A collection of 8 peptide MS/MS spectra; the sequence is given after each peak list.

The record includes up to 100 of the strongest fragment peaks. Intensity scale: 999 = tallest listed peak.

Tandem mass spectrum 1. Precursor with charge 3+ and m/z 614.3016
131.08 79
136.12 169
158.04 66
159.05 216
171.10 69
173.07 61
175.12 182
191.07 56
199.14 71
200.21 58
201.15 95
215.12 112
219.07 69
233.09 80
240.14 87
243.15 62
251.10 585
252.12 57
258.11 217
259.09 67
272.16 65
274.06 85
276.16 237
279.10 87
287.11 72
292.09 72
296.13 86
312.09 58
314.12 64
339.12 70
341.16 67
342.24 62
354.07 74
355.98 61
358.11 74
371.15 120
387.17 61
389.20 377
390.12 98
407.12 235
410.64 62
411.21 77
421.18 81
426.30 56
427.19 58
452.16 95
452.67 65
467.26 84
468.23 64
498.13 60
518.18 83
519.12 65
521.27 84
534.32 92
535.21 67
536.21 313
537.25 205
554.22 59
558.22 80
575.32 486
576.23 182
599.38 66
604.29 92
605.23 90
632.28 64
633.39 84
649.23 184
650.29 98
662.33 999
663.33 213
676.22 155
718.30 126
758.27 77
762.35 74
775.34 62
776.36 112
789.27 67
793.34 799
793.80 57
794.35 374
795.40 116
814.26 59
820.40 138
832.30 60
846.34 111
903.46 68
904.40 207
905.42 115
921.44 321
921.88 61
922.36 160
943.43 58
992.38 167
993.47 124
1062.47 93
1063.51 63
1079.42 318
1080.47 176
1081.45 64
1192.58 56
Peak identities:
| m/z | ion |
|---|---|
| 175.12 | y1+ |
| 276.16 | y2+ |
| 389.20 | y3+ |
| 575.32 | y4+ |
| 662.33 | y5+ |
| 793.34 | y6+ |
| 921.44 | y7+ |
| 992.38 | y8+ |
| 1079.42 | y9+ |
| 1192.58 | y10+ |
| 279.10 | b2+ |
| 407.12 | b3+ |
| 536.21 | b4+ |
| 649.23 | b5+ |
| 762.35 | b6+ |
| 158.04 | y1-NH3+ |
| 258.11 | y2-H2O+ |
| 371.15 | y3-H2O+ |
| 775.34 | y6-H2O+ |
| 776.36 | y6-NH3+ |
| 904.40 | y7-NH3+ |
| 1062.47 | y9-NH3+ |
| 518.18 | b4-H2O+ |
| 632.28 | b5-NH3+ |
| 832.30 | b7-NH3+ |
| 251.10 | a2+ |
| 136.12 | Y immonium |
| 159.05 | W immonium |
| 576.23 | y4+ iso1 |
| 650.29 | b5+ iso1 |
| 663.33 | y5+ iso1 |
| 905.42 | y7-NH3+ iso1 |
| 993.47 | y8+ iso1 |
| 1063.51 | y9-NH3+ iso1 |
| 1080.47 | y9+ iso1 |
Interpretation: DYQELLSAQMSWITR (0.99)
Mods: none | Matched intensity: 59% | Cleavages seen: 13 of 14 | Protein's organism: Trichodesmium erythraeum | Neutral mass: 1839.883 Da | Stretches of unproven order: D1-Y2

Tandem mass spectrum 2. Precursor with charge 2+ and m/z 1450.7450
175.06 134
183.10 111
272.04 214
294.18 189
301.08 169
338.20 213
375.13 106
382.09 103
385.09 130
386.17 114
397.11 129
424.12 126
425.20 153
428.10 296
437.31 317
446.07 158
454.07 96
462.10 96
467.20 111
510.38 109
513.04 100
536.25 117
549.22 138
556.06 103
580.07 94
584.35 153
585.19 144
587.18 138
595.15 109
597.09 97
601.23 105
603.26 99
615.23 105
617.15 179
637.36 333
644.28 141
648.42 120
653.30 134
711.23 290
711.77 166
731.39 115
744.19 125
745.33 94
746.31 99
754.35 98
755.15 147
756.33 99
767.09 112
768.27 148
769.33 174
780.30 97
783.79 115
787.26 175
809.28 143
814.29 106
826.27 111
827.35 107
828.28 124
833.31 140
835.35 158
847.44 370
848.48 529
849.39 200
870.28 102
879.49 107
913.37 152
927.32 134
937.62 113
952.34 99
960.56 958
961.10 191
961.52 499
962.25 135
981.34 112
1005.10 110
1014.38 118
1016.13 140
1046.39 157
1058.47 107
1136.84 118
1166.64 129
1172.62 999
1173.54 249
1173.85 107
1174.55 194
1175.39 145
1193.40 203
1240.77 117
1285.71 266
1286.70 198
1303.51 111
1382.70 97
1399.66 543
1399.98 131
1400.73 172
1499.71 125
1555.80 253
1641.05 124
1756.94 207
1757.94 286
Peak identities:
| m/z | ion |
|---|---|
| 175.06 | y1+ |
| 338.20 | y2+ |
| 437.31 | y3+ |
| 536.25 | y4+ |
| 637.36 | y5+ |
| 847.44 | y7+ |
| 960.56 | y8+ |
| 1172.62 | y10+ |
| 1285.71 | y11+ |
| 1399.66 | y12+ |
| 1555.80 | y14+ |
| 1756.94 | y16+ |
| 301.08 | b2+ |
| 617.15 | b5+ |
| 746.31 | b6+ |
| 1382.70 | y12-NH3+ |
| 397.11 | b3-H2O+ |
| 513.04 | b4-NH3+ |
| 913.37 | b8-NH3+ |
| 1014.38 | b9-NH3+ |
| 1173.54 | y10+ iso1 |
| 1286.70 | y11+ iso1 |
Interpretation: NWNDSEIATINSGVNLPDLPITVVYR (0.99)
Mods: none | Matched intensity: 35% | Cleavages seen: 15 of 25 | Protein's organism: Trichodesmium erythraeum | Neutral mass: 2899.475 Da | Stretches of unproven order: N1-W2, N3-S5, I7-I10, N11-S12, G13-V14, P17-D18, P20-I21

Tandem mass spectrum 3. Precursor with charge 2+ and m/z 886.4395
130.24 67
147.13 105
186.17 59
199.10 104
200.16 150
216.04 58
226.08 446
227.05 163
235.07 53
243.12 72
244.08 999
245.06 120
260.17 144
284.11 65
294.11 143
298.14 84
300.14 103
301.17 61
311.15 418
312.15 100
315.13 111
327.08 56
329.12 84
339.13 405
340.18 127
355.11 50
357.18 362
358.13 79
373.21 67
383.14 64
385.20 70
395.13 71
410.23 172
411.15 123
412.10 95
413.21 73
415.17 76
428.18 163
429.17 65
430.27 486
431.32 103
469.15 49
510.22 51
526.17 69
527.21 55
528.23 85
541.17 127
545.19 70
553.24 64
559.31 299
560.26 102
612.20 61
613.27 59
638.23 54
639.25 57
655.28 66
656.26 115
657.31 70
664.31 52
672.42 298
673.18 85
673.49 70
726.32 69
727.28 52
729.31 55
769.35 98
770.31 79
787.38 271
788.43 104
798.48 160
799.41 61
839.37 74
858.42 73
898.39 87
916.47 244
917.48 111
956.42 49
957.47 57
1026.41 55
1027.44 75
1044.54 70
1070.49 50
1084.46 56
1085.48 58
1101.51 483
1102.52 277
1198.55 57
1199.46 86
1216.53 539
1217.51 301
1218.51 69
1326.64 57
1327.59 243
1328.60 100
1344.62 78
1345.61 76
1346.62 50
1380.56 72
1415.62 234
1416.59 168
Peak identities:
| m/z | ion |
|---|---|
| 147.13 | y1+ |
| 260.17 | y2+ |
| 373.21 | y3+ |
| 430.27 | y4+ |
| 559.31 | y5+ |
| 672.42 | y6+ |
| 787.38 | y7+ |
| 916.47 | y8+ |
| 1044.54 | y9+ |
| 1101.51 | y10+ |
| 1216.53 | y11+ |
| 1344.62 | y12+ |
| 1415.62 | y13+ |
| 244.08 | b2+ |
| 357.18 | b3+ |
| 428.18 | b4+ |
| 243.12 | y2-NH3+ |
| 655.28 | y6-NH3+ |
| 769.35 | y7-H2O+ |
| 898.39 | y8-H2O+ |
| 1027.44 | y9-NH3+ |
| 1084.46 | y10-NH3+ |
| 1198.55 | y11-H2O+ |
| 1199.46 | y11-NH3+ |
| 1326.64 | y12-H2O+ |
| 1327.59 | y12-NH3+ |
| 226.08 | b2-H2O+ |
| 339.13 | b3-H2O+ |
| 410.23 | b4-H2O+ |
| 839.37 | b8-NH3+ |
| 216.04 | a2+ |
| 329.12 | a3+ |
| 528.23 | a5+ |
| 957.47 | a9+ |
| 358.13 | b3+ iso1 |
| 429.17 | b4+ iso1 |
| 431.32 | y4+ iso1 |
| 560.26 | y5+ iso1 |
| 788.43 | y7+ iso1 |
| 917.48 | y8+ iso1 |
| 1102.52 | y10+ iso1 |
| 1217.51 | y11+ iso1 |
| 1328.60 | y12-NH3+ iso1 |
| 1345.61 | y12+ iso1 |
| 1416.59 | y13+ iso1 |
Interpretation: ENIAQDGQEDLEGLIK (0.99)
Mods: none | Matched intensity: 65% | Cleavages seen: 14 of 15 | Protein's organism: Trichodesmium erythraeum | Neutral mass: 1770.864 Da | Stretches of unproven order: E1-N2

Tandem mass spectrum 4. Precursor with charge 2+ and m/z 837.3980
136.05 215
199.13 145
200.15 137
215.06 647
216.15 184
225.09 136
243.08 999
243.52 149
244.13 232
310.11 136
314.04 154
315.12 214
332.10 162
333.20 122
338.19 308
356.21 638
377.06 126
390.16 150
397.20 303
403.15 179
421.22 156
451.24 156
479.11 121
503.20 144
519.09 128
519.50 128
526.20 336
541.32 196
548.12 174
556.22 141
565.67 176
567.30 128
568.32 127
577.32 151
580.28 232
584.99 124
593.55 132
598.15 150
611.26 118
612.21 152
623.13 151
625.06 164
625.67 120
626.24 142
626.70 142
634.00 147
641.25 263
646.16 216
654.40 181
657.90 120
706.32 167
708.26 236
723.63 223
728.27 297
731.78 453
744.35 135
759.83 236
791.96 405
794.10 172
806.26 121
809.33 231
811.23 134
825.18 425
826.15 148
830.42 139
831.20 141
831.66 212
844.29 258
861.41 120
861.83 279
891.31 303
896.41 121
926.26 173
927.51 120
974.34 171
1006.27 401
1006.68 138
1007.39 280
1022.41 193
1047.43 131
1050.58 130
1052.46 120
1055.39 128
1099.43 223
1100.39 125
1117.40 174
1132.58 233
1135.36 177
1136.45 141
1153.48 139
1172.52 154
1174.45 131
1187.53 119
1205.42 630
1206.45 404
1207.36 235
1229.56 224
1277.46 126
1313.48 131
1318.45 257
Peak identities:
| m/z | ion |
|---|---|
| 310.11 | y2+ |
| 397.20 | y3+ |
| 526.20 | y4+ |
| 641.25 | y5+ |
| 728.27 | y6+ |
| 891.31 | y7+ |
| 1006.27 | y8+ |
| 1205.42 | y10+ |
| 1318.45 | y11+ |
| 243.08 | b2+ |
| 356.21 | b3+ |
| 1277.46 | b11+ |
| 1117.40 | y9-NH3+ |
| 225.09 | b2-H2O+ |
| 338.19 | b3-H2O+ |
| 451.24 | b4-H2O+ |
| 215.06 | a2+ |
| 136.05 | Y immonium |
| 1206.45 | y10+ iso1 |
Interpretation: EILIAQDYSDESYK (0.99)
Mods: none | Matched intensity: 32% | Cleavages seen: 10 of 13 | Protein's organism: Trichodesmium erythraeum | Neutral mass: 1672.781 Da | Stretches of unproven order: E1-I2, A5-Q6, Y13-K14

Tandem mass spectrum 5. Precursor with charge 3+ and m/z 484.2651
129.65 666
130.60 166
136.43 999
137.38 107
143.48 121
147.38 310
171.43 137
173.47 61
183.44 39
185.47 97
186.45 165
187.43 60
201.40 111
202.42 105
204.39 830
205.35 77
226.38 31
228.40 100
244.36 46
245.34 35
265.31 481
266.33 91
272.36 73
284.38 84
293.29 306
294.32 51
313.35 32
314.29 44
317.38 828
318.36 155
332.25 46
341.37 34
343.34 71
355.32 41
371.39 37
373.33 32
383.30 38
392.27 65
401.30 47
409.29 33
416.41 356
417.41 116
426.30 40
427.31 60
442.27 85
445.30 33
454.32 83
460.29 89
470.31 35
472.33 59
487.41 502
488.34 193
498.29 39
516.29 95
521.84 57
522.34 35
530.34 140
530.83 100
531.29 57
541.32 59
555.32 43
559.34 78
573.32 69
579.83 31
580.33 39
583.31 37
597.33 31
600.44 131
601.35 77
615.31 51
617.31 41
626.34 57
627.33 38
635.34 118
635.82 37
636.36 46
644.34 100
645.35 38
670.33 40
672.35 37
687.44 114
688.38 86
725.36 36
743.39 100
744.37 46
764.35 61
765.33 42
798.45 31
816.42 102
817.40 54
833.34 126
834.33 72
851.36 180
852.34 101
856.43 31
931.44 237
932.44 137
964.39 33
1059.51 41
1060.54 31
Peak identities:
| m/z | ion |
|---|---|
| 147.38 | y1+ |
| 204.39 | y2+ |
| 317.38 | y3+ |
| 416.41 | y4+ |
| 487.41 | y5+ |
| 600.44 | y6+ |
| 687.44 | y7+ |
| 816.42 | y8+ |
| 931.44 | y9+ |
| 530.34 | y10++ |
| 293.29 | b2+ |
| 392.27 | b3+ |
| 635.34 | b5+ |
| 764.35 | b6+ |
| 851.36 | b7+ |
| 426.30 | b7++ |
| 265.31 | a2+ |
| 136.43 | Y immonium |
| 417.41 | y4+ iso1 |
| 488.34 | y5+ iso1 |
| 817.40 | y8+ iso1 |
| 852.34 | b7+ iso1 |
| 932.44 | y9+ iso1 |
Interpretation: YEVKDESLAVLGK (0.99)
Mods: none | Matched intensity: 54% | Cleavages seen: 11 of 12 | Protein's organism: Trichodesmium erythraeum | Neutral mass: 1449.773 Da | Stretches of unproven order: Y1-E2

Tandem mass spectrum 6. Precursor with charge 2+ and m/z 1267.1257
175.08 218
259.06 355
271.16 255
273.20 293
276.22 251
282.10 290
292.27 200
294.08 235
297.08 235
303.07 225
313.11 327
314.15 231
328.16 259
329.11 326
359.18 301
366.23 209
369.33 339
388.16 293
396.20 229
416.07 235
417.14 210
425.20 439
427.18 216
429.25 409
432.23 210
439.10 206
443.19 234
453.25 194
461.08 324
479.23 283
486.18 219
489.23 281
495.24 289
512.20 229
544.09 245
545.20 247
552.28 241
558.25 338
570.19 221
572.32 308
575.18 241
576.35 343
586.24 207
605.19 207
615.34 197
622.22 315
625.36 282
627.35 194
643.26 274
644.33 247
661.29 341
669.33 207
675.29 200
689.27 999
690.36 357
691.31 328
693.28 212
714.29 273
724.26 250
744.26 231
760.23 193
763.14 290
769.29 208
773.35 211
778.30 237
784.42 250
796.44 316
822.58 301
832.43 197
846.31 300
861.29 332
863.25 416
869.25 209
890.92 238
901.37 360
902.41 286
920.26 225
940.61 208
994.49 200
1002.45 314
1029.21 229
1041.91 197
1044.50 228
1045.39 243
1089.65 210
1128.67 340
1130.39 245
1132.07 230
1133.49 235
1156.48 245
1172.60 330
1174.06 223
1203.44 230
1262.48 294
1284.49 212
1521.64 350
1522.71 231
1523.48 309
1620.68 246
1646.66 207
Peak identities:
| m/z | ion |
|---|---|
| 175.08 | y1+ |
| 432.23 | y3+ |
| 489.23 | y4+ |
| 689.27 | y6+ |
| 901.37 | y8+ |
| 1002.45 | y9+ |
| 1130.39 | y10+ |
| 1521.64 | y13+ |
| 1620.68 | y14+ |
| 259.06 | b2-H2O+ |
| 388.16 | b3-NH3+ |
| 572.32 | b5-H2O+ |
| 669.33 | b6-H2O+ |
| 994.49 | b9-H2O+ |
| 690.36 | y6+ iso1 |
| 1522.71 | y13+ iso1 |
Interpretation: EFQGQPLLVFLMQTPDAEGQER (0.90)
Mods: none | Matched intensity: 19% | Cleavages seen: 9 of 21 | Protein's organism: Trichodesmium erythraeum | Neutral mass: 2532.237 Da | Stretches of unproven order: E1-L8, F10-M12, P15-D16, A17-E18, Q20-E21

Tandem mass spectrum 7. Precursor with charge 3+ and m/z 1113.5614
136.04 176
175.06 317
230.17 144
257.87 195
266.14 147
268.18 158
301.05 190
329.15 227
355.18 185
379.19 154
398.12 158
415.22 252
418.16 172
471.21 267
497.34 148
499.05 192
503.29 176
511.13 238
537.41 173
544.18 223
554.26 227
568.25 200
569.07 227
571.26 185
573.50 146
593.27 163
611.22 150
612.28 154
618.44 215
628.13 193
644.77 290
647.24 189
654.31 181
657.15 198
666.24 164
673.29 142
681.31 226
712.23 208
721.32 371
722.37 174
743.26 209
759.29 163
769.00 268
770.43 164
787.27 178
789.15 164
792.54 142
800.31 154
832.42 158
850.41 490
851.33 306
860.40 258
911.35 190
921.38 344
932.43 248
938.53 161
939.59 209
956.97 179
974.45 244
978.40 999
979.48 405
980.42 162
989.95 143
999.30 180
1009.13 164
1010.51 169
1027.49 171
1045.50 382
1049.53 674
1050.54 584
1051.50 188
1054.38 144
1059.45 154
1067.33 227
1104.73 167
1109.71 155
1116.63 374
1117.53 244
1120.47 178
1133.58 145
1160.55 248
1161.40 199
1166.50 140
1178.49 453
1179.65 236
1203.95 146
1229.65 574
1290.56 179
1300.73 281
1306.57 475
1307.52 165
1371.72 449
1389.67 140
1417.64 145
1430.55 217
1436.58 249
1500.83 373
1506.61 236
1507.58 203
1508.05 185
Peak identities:
| m/z | ion |
|---|---|
| 175.06 | y1+ |
| 503.29 | y5+ |
| 721.32 | y7+ |
| 850.41 | y8+ |
| 921.38 | y9+ |
| 978.40 | y10+ |
| 1049.53 | y11+ |
| 1178.49 | y12+ |
| 1306.57 | y13+ |
| 1506.61 | y15+ |
| 471.21 | b4+ |
| 770.43 | b7+ |
| 1160.55 | b10+ |
| 415.22 | y4-NH3+ |
| 832.42 | y8-H2O+ |
| 1417.64 | y14-H2O+ |
| 568.25 | b5-H2O+ |
| 681.31 | b6-H2O+ |
| 1300.73 | b24-H2O++ |
| 860.40 | b15++ or y17++ |
| 136.04 | Y immonium |
| 722.37 | y7+ iso1 |
| 851.33 | y8+ iso1 |
| 979.48 | y10+ iso1 |
| 1161.40 | b10+ iso1 |
| 1179.65 | y12+ iso1 |
| 1307.52 | y13+ iso1 |
| 1507.58 | y15+ iso1 |
Interpretation: QDKVDIAWFGPLSYVLAEQEAGAEAFATGVR (0.99)
Mods: none | Matched intensity: 37% | Cleavages seen: 13 of 30 | Protein's organism: Trichodesmium erythraeum | Neutral mass: 3337.662 Da | Stretches of unproven order: Q1-V4, D5-A7, W8-G10, P11-L16, A17-E18, A25-F26, A27-V30

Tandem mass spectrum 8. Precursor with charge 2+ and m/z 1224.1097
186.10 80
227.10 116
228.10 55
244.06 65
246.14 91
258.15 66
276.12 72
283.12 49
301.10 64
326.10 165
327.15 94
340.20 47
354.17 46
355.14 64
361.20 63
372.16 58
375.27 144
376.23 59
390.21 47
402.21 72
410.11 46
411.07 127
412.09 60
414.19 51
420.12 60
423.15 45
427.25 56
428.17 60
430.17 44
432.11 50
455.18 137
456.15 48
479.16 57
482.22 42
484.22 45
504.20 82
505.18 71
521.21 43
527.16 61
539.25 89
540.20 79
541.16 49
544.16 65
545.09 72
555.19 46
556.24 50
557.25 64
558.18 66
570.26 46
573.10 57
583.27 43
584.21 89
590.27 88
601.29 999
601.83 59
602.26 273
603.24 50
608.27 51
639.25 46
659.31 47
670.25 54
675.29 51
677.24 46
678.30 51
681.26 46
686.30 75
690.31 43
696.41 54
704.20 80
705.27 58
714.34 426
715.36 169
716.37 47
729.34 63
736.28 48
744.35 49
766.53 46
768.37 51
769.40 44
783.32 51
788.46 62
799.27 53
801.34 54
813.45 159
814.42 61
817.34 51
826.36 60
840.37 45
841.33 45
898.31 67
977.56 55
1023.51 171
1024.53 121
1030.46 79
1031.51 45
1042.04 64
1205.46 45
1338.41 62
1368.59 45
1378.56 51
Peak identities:
| m/z | ion |
|---|---|
| 276.12 | y2+ |
| 375.27 | y3+ |
| 504.20 | y4+ |
| 601.29 | y5+ |
| 714.34 | y6+ |
| 813.45 | y7+ |
| 1023.51 | y9+ |
| 1368.59 | y13+ |
| 428.17 | b5+ |
| 557.25 | b6+ |
| 704.20 | b7+ |
| 817.34 | b8+ |
| 258.15 | y2-H2O+ |
| 583.27 | y5-H2O+ |
| 584.21 | y5-NH3+ |
| 696.41 | y6-H2O+ |
| 283.12 | b4-NH3+ |
| 410.11 | b5-H2O+ |
| 411.07 | b5-NH3+ |
| 539.25 | b6-H2O+ |
| 686.30 | b7-H2O+ |
| 799.27 | b8-H2O+ |
| 715.36 | y6+ iso1 |
| 814.42 | y7+ iso1 |
| 1024.53 | y9+ iso1 |
Interpretation: GGQGQEFLDFSSGNPLVLPEVEK (0.99)
Mods: none | Matched intensity: 42% | Cleavages seen: 12 of 22 | Protein's organism: Trichodesmium erythraeum | Neutral mass: 2446.205 Da | Stretches of unproven order: G1-Q5, D9-F10, S11-N14, P15-L16, E22-K23

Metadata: Organism: Trichodesmium erythraeum IMS101. Conditions of this sample: strain: IMS101. Enzyme used for proteolysis: trypsin. MS/MS acquired on Orbitrap Fusion. Fragment tolerance: 0.5 m/z.